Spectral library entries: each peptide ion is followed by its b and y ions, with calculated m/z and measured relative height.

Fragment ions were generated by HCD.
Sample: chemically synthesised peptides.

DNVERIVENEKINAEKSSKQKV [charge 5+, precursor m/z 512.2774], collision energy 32
118.086(15) "y1"
230.077(100) "b2"
246.181(29) "y2"
295.187(3) "y5^2"
307.648(9) "b5^2"
329.146(6) "b3"
338.703(21) "y6^2"
373.544(1) "y10^3"
374.240(7) "y3"
402.751(24) "y7^2"
411.238(4) "y11^3"
453.937(8) "y12^3"
496.951(8) "y13^3"
502.335(4) "y4"
502.790(11) "y9^2"
534.965(53) "y14^3"
559.812(34) "y10^2"
577.979(82) "y15^3"
589.367(13) "y5"
611.002(25) "y16^3"
616.354(39) "y11^2"
648.697(4) "y17^3"
676.399(34) "y6"
680.401(20) "y12^2"
727.373(14) "b6"
743.745(11) "y19^3"
744.923(9) "y13^2"
801.944(8) "y14^2"
804.494(7) "y7"
866.465(5) "y15^2"

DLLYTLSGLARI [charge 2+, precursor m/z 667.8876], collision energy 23
132.102(1) "y1"
229.118(74) "b2"
288.203(8) "y2"
342.202(81) "b3"
359.240(12) "y3"
365.235(1) "y7^2"
415.758(1) "y8^2"
472.324(6) "y4"
497.290(9) "y9^2"
505.266(19) "b4"
529.346(91) "y5"
553.832(14) "y10^2"
602.340(5) "b11^2"
606.313(18) "b5"
616.378(100) "y6"
719.397(10) "b6"
729.462(45) "y7"
806.429(16) "b7"
830.509(97) "y8"
993.573(97) "y9"
1106.657(15) "y10"
1203.673(1) "b11"

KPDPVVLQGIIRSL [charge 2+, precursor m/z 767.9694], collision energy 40
132.102(3) "y1"
219.134(3) "y2"
226.155(23) "b2"
341.182(34) "b3"
375.231(8) "b7^2"
375.235(8) "y3"
488.319(8) "y4"
524.313(3) "b10^2"
597.882(4) "y11^2"
601.403(3) "y5"
636.372(5) "b6"
658.425(26) "y6"
749.456(3) "b7"
786.483(31) "y7"
899.567(48) "y8"
934.536(3) "b9"
998.636(43) "y9"
1047.620(2) "b10"
1097.704(12) "y10"
1194.757(100) "y11"
1309.784(15) "y12"
1406.837(12) "y13"

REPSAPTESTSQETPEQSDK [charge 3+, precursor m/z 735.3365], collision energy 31
147.113(6) "y1"
262.140(7) "y2"
286.151(11) "b2"
319.666(6) "b6^2"
349.172(19) "y3"
352.167(18) "y6^2"
370.190(5) "b7^2"
402.690(6) "y7^2"
434.712(13) "b8^2"
470.236(7) "b4"
477.230(13) "y4"
478.228(11) "b9^2"
528.751(3) "b10^2"
531.241(2) "y9^2"
541.273(80) "b5"
572.267(2) "b11^2"
574.757(3) "y10^2"
606.273(5) "y5"
625.281(1) "y11^2"
636.297(3) "b12^2"
700.818(14) "b13^2"
703.326(100) "y6"
733.318(3) "y13^2"
739.373(21) "b7"
751.342(6) "b14^2"
804.373(67) "y7"
832.368(3) "y15^2"
868.416(43) "b8"
928.419(1) "b17^2"
933.416(46) "y8"
955.448(21) "b9"
1056.496(17) "b10"
1061.475(16) "y9"
1143.528(10) "b11"
1148.507(24) "y10"
1249.554(4) "y11"
1271.586(2) "b12"
1336.586(3) "y12"
1400.629(3) "b13"
1501.677(2) "b14"